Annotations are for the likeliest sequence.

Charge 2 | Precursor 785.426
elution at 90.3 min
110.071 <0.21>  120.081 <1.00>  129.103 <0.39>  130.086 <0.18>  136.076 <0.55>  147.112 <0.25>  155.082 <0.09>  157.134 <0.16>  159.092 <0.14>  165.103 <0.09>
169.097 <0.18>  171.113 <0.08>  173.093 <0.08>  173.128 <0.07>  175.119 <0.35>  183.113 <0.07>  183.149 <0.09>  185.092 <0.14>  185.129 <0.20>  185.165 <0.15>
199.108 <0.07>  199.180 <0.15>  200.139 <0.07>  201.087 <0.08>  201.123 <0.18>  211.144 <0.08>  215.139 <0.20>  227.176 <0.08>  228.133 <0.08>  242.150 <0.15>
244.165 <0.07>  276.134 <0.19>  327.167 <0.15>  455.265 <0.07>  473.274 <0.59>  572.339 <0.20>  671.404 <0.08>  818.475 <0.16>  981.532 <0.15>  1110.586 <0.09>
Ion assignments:
immonium F 120.081
y_1-H2O 129.103
y_1-NH3 130.086
immonium Y 136.076
y_1 147.112
a_2 157.134
int PT-CO 171.113
b_2 185.129
int PT 199.108
y_2-H2O 200.139
y_2-NH3 201.123
int FQ 276.134
int PTGA 327.167
y_5-H2O 455.265
y_5 473.274
y_6 572.339
y_7 671.404
y_8 818.475
y_9 981.532
y_10 1110.586
Likeliest peptide: LAFQEYFVVPTGAK
Confidence in the match: 90%
Calculated mass: 1568.8239 Da
Intensity explained: 65%
Cleavages seen: 8 of 13
Neutral mass: 1568.837 Da
Order not fixed by the main ion series: L1-A2, F3-Q4, P10-A13

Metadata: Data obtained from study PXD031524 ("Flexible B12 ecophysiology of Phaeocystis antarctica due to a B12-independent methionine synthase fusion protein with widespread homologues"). Derived from Phaeocystis antarctica. Digestion: trypsin. Instrument: Q Exactive.